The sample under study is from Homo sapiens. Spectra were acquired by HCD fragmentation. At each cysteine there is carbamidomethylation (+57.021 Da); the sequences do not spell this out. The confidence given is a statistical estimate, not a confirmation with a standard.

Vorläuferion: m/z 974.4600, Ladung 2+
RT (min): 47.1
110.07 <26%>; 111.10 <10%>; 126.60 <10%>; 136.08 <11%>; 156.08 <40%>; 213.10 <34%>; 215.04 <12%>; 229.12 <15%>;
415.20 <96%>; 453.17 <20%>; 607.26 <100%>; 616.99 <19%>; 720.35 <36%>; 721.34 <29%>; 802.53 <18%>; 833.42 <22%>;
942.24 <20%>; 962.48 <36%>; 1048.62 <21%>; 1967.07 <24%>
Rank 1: LWDLEAQ[Deamidated]EEILHQEGH [0.45] / LWDLEAQEEILHQEGH selected as M+1 [0.40]
Species: Homo sapiens
Neutral mass: 1946.905 Da
Marked peaks, taking the likeliest candidate:
110.07 <26%> (immonium H); 111.10 <10%> (unknown); 126.60 <10%> (unknown); 136.08 <11%> (unknown); 156.08 <40%> (y1); 213.10 <34%> (y2); 215.04 <12%> (unknown); 229.12 <15%> (internal-DL);
415.20 <96%> (b3); 453.17 <20%> (y4-17); 607.26 <100%> (y5); 616.99 <19%> (unknown); 720.35 <36%> (unknown); 721.34 <29%> (unknown); 802.53 <18%> (unknown); 833.42 <22%> (unknown);
942.24 <20%> (unknown); 962.48 <36%> (unknown); 1048.62 <21%> (unknown); 1967.07 <24%> (unknown)